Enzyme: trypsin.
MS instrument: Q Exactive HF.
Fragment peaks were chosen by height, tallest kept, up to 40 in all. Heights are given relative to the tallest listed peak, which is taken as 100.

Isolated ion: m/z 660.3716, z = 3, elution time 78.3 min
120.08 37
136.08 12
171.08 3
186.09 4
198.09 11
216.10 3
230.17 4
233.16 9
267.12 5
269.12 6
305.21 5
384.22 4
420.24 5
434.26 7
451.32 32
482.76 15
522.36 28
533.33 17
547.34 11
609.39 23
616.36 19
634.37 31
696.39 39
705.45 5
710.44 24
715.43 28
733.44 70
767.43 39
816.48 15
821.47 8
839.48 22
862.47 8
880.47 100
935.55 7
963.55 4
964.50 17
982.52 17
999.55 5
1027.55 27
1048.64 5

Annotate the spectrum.
  451.32 y1 +K(tmtpro)
  522.36 y2 +A
  609.39 y3 +S
  710.44 y4 +T
  839.48 y5 +E
  420.24 y5^2
  434.26 b1 +(tmtpro)-E
  547.34 b2 +L
  634.37 b3 +S
  733.44 b4 +V
  880.47 b5 +M(ox)
  1027.55 b6 +F
  821.47 y5-H2O
  616.36 b3-H2O
  715.43 b4-H2O
  816.48 b5-CH4SO
  862.47 b5-H2O
  705.45 a4
  999.55 a6
  120.08 F immonium
  305.21 tag ion

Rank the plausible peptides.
{"(tmtpro)-ELSVM(ox)FIETSAK(tmtpro)": "firm"}

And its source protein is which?
RAB6B, member RAS oncogene family (Rab6b, A0ABK0LP34), residues 147 to 158.

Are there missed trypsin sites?
No.

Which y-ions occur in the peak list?
y1, y2, y3, y4 and y5.

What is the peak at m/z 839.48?
It is y5 at m/z 839.48: the last 5 residues (ETSAK), charge 1+.